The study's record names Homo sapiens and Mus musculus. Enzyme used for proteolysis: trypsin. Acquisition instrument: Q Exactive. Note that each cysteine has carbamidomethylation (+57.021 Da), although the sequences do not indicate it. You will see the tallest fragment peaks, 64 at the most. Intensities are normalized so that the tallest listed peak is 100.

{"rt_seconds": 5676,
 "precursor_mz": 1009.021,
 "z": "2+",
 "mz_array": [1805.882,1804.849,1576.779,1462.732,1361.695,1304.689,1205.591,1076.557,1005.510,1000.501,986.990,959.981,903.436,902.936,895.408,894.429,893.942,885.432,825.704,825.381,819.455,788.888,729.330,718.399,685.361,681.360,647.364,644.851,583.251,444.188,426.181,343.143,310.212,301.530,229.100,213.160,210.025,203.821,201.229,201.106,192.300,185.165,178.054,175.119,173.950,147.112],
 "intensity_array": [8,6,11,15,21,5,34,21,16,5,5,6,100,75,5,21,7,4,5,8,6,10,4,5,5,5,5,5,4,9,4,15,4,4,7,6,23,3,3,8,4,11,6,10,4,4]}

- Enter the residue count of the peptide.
  It has 19 residues.

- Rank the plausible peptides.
  VLPMNTGVEAGETACKLAR (fairly confident)

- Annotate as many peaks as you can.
  175.119 = y1, 185.165 = a2, 201.106 = internal PM-CO, 213.160 = b2, 229.100 = internal PM, 310.212 = b3, 343.143 = internal PMN, 444.188 = internal PMNT, 647.364 = y5, 718.399 = y6, 788.888 = y15++, 819.455 = y7, 893.942 = y17-H2O++, 894.429 = y17-NH3++, 902.936 = y17++, 903.436 = y17++ M+1, 1000.501 = prec-NH3++, 1005.510 = y9, 1076.557 = y10, 1205.591 = y11, 1361.695 = y13, 1462.732 = y14, 1576.779 = y15, 1804.849 = y17

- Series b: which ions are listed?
  b2 and b3.

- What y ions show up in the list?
  y1, y5, y6, y7, y9, y10, y11, y13, y14, y15 and y17.

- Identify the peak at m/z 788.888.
  m/z 788.888 represents y15++, namely the last 15 residues (NTGVEAGETACKLAR), charge 2+.